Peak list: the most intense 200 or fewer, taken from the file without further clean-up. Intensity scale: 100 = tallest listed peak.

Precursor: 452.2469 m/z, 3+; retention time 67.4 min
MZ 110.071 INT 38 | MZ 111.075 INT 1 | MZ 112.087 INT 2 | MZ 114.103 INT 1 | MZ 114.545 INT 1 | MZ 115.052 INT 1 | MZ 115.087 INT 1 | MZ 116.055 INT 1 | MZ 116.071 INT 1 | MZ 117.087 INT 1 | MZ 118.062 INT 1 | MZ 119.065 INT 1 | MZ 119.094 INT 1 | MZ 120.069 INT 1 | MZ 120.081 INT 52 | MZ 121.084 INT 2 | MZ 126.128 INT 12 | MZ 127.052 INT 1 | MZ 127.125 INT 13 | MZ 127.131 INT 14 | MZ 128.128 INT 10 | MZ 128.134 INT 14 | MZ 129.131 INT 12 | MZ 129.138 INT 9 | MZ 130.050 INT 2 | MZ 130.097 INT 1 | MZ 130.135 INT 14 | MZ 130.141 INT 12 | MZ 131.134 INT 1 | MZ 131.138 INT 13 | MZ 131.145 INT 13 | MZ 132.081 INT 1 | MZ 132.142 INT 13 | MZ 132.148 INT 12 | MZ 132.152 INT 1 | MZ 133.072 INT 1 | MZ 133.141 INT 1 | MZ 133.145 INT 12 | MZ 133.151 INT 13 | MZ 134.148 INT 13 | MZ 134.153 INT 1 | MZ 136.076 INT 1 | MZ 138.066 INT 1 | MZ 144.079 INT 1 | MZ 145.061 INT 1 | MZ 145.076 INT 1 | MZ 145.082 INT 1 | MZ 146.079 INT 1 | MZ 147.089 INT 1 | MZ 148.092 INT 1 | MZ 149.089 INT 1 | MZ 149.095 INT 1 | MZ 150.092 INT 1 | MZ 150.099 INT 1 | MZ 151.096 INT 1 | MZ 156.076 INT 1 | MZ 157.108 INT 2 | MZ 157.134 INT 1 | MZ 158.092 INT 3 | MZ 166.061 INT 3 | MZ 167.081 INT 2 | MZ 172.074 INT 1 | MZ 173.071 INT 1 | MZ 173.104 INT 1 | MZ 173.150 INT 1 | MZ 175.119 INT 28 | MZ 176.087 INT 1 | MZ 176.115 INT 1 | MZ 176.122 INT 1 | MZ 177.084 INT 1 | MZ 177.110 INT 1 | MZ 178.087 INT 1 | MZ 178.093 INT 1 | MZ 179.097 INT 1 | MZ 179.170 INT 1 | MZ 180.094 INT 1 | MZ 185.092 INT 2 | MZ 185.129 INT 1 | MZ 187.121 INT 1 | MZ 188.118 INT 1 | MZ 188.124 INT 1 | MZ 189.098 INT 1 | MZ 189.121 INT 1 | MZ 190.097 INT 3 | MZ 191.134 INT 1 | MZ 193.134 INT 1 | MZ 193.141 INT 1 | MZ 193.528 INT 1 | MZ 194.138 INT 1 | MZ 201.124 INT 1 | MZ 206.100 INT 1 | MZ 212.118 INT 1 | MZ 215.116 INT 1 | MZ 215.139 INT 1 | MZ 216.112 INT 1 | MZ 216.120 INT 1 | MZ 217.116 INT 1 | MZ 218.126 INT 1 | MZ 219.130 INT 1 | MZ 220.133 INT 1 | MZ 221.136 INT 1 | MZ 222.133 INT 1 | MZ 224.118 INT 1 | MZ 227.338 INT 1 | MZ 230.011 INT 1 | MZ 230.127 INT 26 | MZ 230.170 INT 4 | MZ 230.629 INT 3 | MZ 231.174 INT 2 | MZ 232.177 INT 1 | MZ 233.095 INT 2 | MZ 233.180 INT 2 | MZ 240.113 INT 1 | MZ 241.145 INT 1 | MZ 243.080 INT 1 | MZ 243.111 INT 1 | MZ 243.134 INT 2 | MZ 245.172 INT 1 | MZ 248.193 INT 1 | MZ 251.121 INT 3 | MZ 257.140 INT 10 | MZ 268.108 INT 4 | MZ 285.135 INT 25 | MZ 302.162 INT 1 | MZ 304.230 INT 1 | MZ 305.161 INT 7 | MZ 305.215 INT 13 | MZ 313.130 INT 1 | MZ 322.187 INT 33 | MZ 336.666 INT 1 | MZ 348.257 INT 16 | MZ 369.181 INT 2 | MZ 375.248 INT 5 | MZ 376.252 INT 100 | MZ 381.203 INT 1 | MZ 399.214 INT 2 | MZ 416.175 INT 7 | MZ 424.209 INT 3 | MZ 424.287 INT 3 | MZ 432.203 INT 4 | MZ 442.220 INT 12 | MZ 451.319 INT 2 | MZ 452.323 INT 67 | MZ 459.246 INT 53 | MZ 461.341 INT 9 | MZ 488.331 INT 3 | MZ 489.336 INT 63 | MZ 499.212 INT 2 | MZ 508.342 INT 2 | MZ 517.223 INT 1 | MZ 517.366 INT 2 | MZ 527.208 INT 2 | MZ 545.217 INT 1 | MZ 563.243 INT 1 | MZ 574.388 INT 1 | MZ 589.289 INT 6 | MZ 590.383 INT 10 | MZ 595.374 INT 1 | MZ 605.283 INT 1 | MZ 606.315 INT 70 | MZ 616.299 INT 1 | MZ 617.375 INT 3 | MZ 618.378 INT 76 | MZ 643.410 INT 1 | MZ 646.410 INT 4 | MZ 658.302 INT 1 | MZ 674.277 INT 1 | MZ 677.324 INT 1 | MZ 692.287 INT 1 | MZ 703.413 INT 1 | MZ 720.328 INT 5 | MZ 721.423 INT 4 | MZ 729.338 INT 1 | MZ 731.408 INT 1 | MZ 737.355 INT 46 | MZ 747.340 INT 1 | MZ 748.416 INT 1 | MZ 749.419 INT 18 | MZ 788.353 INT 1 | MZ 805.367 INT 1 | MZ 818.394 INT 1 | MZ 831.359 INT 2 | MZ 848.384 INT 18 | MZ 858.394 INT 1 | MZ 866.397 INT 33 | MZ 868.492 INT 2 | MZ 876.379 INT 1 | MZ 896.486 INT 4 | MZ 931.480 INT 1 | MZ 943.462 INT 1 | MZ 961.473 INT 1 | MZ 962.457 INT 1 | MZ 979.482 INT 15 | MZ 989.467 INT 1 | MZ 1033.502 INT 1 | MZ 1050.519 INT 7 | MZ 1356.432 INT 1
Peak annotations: 110.071 -> H immonium | 111.075 -> H immonium isotope | 112.087 -> R-17 immonium | 120.081 -> F immonium | 121.084 -> F immonium isotope | 126.128 -> tag reporter | 127.125 -> tag reporter | 127.131 -> tag reporter | 128.128 -> tag reporter | 128.134 -> tag reporter | 129.131 -> tag reporter | 129.138 -> tag reporter | 130.135 -> tag reporter | 130.141 -> tag reporter | 131.134 -> tag reporter | 131.138 -> tag reporter | 131.145 -> tag reporter | 132.142 -> tag reporter | 132.148 -> tag reporter | 132.152 -> tag reporter | 133.141 -> tag reporter | 133.145 -> tag reporter | 133.151 -> tag reporter | 134.148 -> tag reporter | 134.153 -> tag reporter | 157.108 -> y1-18 | 158.092 -> y1-17 | 175.119 -> y1 | 176.122 -> y1 isotope | 215.139 -> int IE-28 | 230.127 -> y3^2 | 230.629 -> y3^2 isotope | 243.134 -> int IE | 257.140 -> int FH-28 | 285.135 -> int FH | 305.161 -> y2-17 | 305.215 -> tag ion | 322.187 -> y2 | 348.257 -> a1 | 369.181 -> y5^2 | 376.252 -> b1 | 416.175 -> int MFH | 432.203 -> int FHF | 442.220 -> y3-17 | 459.246 -> y3 | 461.341 -> a2 | 489.336 -> b2 | 545.217 -> int EMFH | 563.243 -> int MFHF | 589.289 -> y4-17 | 590.383 -> a3 | 606.315 -> y4 | 618.378 -> b3 | 720.328 -> y5-17 | 721.423 -> a4 | 731.408 -> b4-18 | 737.355 -> y5 | 749.419 -> b4 | 848.384 -> y6-18 | 866.397 -> y6 | 868.492 -> a5 | 896.486 -> b5 | 961.473 -> y7-18 | 962.457 -> y7-17 | 979.482 -> y7
Best match: [TMTpro]-AIEMFHFR
P(correct): 0.99
Modified residues: a TMTpro tag on the N-terminus
Theoretical neutral mass: 1353.7188 Da
Precursor mass error: +0.0 ppm
Bond coverage: 7 of 7
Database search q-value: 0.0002
Residues whose order the peaks leave open: none

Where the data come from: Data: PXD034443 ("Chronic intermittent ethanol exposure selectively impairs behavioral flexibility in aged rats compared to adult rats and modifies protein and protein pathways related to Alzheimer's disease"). Derived from Rattus norvegicus. Cleaved with trypsin. Acquisition was done on Q Exactive HF.